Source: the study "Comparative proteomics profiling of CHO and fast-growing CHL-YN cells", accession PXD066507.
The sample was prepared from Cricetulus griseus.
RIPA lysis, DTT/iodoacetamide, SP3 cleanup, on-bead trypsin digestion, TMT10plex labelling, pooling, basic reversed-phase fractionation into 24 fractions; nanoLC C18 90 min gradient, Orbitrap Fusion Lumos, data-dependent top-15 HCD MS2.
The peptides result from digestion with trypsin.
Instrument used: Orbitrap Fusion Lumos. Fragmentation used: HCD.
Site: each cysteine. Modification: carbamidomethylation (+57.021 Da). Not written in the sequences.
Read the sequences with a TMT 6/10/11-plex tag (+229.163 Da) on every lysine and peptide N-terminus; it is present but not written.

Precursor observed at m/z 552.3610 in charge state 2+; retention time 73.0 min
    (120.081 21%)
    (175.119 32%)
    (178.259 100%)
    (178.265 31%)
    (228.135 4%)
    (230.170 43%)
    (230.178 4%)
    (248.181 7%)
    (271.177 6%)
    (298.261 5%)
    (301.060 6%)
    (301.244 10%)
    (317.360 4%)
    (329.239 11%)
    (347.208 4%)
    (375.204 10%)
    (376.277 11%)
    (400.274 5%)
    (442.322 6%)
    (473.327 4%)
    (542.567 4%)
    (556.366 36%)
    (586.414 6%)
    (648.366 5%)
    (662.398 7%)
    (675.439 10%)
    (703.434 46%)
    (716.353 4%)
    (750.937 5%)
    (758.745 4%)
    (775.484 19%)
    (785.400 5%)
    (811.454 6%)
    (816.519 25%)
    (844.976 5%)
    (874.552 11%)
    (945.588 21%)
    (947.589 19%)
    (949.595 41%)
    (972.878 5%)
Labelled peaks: 175.119 y(1)+ +R, 662.398 y(5)+, 775.484 y(6)+ +L, 329.239 b(1)+ +V, 442.322 b(2)+ +L, 556.366 b(3)+ +N, 703.434 b(4)+ +F, 816.519 b(5)+ +L, 271.177 y(2)-NH3+, 301.244 a(1)+, 675.439 a(4)+, 375.204 int LNF, 120.081 immonium F, 230.170 intact tag
Putative IDs:
#1 VLNFLIR	99%
Calculated mass: 1102.7066 Da; Precursor mass error: +0.8 ppm; Share of listed intensity explained: 46%; Cleavages seen: 6 of 6; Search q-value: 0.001; Precursor neutral mass: 1102.707 Da